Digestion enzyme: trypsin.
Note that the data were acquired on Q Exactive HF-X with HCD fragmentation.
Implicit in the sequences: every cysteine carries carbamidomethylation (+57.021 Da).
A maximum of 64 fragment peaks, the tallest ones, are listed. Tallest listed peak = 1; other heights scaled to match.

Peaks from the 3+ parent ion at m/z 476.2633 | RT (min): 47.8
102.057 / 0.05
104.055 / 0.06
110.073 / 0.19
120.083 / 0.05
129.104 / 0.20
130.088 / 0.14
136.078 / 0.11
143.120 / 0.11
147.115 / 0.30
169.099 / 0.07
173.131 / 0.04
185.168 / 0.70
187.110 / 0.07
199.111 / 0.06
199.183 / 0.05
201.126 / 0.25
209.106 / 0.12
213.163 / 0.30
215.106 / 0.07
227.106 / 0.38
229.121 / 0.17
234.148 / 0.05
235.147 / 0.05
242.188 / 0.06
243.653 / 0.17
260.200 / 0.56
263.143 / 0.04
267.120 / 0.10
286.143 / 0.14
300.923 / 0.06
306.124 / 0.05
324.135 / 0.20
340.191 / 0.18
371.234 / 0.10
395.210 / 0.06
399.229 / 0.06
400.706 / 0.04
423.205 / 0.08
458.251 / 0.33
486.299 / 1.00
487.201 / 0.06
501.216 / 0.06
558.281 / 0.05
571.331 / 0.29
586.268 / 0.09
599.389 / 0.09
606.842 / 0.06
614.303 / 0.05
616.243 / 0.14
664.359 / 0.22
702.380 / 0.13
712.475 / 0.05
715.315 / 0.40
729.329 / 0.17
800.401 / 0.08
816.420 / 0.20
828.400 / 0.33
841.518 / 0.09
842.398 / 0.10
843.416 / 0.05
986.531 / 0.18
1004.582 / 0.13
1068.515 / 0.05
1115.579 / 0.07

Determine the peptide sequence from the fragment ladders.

The precursor, m/z 476.2633 with charge state 3+, has neutral mass 1425.768 Da.

y ladder, read from the C-terminal end, beginning with water plus a proton (19.018):
y1 147.115: +128.097 = K
y2 260.200: +113.085 = L/I
y4 486.299: +226.099 = a gap consistent with E + P
y5 599.389: +113.090 = L/I
y6 712.475: +113.086 = L/I
y7 841.518: +129.043 = E
y8 1004.582: +163.064 = Y
Going from the last y ion to the whole peptide (MH+): 422.19 = a gap, left open

b ions, from the N-terminus, starting at a proton (1.007):
b2 215.106: +214.099 = a gap consistent with D + V
b3 286.143: +71.037 = A
b4 423.205: +137.062 = H
b5 586.268: +163.063 = Y
b6 715.315: +129.047 = E
b7 828.400: +113.085 = L/I

Result: {214.099}AHYELL{226.099}LK, incomplete where a mass is shown. L = Leu or Ile.

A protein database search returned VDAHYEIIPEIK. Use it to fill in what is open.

214.099 = VD (calculated 214.095)
226.099 = PE (calculated 226.095)
Peptide mass: 1425.750 Da (calculated).

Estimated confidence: 0.99
Fragment ions: E immonium at 102.057, H immonium at 110.073, y1-H2O at 129.104, y1-NH3 at 130.088, Y immonium at 136.078, y1 at 147.115, a2 at 187.110, PE-CO internal at 199.111, AH internal at 209.106, b2 at 215.106, PE internal at 227.106, y2-H2O at 242.188, y4++ at 243.653, y2 at 260.200, b3 at 286.143, DAH internal at 324.135, IPE internal at 340.191, y3-H2O at 371.234, a4 at 395.210, b4 at 423.205, y4 at 486.299, DAHY internal at 487.201, AHYE internal at 501.216, b5 at 586.268, y5 at 599.389, y10++ at 606.842, y11++ at 664.359, y6 at 712.475, b6 at 715.315, a7 at 800.401, b7 at 828.400, y7 at 841.518, y8 at 1004.582